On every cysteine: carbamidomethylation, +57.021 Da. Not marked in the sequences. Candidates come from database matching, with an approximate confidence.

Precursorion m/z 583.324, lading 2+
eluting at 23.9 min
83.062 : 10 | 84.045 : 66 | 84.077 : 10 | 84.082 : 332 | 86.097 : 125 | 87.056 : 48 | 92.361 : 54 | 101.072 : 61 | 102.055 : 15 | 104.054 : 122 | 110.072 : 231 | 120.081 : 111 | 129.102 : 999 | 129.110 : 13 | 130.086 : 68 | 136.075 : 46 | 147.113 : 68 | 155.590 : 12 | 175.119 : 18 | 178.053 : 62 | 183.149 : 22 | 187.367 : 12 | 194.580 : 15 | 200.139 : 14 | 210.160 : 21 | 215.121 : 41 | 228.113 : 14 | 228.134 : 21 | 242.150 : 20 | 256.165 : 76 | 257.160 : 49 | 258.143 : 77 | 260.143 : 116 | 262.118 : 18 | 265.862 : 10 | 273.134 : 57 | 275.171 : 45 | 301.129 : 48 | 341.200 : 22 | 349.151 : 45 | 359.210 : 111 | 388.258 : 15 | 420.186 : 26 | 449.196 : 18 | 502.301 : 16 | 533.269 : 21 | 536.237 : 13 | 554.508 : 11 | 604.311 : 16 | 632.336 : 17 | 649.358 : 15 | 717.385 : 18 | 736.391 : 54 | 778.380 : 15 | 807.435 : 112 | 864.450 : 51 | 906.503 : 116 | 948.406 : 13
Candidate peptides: {"MKVASFNIQK": "very high"}
Mods: none
Calculated mass: 1164.6325 Da
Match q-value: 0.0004
Precursor neutral mass: 1164.633 Da
Peak identities:
83.062 : 10 = ? | 84.045 : 66 = imm. Q-NH3 | 84.077 : 10 = ? | 84.082 : 332 = imm. K-NH3 | 86.097 : 125 = imm. L/I | 87.056 : 48 = imm. N | 92.361 : 54 = ? | 101.072 : 61 = imm. Q | 102.055 : 15 = ? | 104.054 : 122 = imm. M | 110.072 : 231 = ? | 120.081 : 111 = imm. F | 129.102 : 999 = y(1)-H2O | 129.110 : 13 = ? | 130.086 : 68 = y(1)-NH3 | 136.075 : 46 = ? | 147.113 : 68 = y(1) | 155.590 : 12 = ? | 175.119 : 18 = ? | 178.053 : 62 = ? | 183.149 : 22 = ? | 187.367 : 12 = ? | 194.580 : 15 = ? | 200.139 : 14 = ? | 210.160 : 21 = ? | 215.121 : 41 = ? | 228.113 : 14 = ? | 228.134 : 21 = ? | 242.150 : 20 = ? | 256.165 : 76 = ? | 257.160 : 49 = y(2)-H2O | 258.143 : 77 = y(2)-NH3 | 260.143 : 116 = b(2) | 262.118 : 18 = ? | 265.862 : 10 = ? | 273.134 : 57 = ? | 275.171 : 45 = y(2) | 301.129 : 48 = ? | 341.200 : 22 = b(3)-H2O | 349.151 : 45 = int SFN | 359.210 : 111 = b(3) | 388.258 : 15 = y(3) | 420.186 : 26 = int ASFN | 449.196 : 18 = ? | 502.301 : 16 = y(4) | 533.269 : 21 = ? | 536.237 : 13 = ? | 554.508 : 11 = ? | 604.311 : 16 = ? | 632.336 : 17 = y(5)-NH3 | 649.358 : 15 = y(5) | 717.385 : 18 = ? | 736.391 : 54 = y(6) | 778.380 : 15 = b(7) | 807.435 : 112 = y(7) | 864.450 : 51 = ? | 906.503 : 116 = y(8) | 948.406 : 13 = ?

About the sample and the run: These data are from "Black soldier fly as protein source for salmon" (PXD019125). Source species: Salmo salar. Sample conditions: material: skin mucus; time: 7 weeks of feeding. Digested with trypsin. The measurements used Q Exactive as the mass spectrometer and HCD for fragmentation.